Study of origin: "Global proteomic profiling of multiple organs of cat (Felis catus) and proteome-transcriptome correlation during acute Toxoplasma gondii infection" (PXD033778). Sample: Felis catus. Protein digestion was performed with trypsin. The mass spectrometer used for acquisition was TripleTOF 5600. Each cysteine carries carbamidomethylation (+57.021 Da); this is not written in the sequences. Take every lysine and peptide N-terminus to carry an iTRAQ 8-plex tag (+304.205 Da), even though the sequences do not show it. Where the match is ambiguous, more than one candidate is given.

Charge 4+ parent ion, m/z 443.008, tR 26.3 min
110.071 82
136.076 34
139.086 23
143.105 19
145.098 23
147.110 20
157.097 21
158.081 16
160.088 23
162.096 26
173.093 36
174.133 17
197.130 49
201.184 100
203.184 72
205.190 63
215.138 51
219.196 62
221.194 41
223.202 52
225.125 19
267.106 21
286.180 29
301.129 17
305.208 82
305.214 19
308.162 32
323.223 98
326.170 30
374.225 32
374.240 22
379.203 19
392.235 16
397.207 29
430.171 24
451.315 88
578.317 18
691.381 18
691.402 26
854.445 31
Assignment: SEGLYHEVVK
How sure: 90%
Formula: C66[13C]14H129N19[15N]2O23
Monoisotopic mass: 1767.9981 Da
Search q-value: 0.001
Taxon: Felis catus
Fragment ions:
m/z 110.071: immonium H
m/z 136.076: immonium Y
m/z 305.214: intact tag
m/z 451.315: y1
m/z 578.317: b3
m/z 691.402: b4
m/z 854.445: b5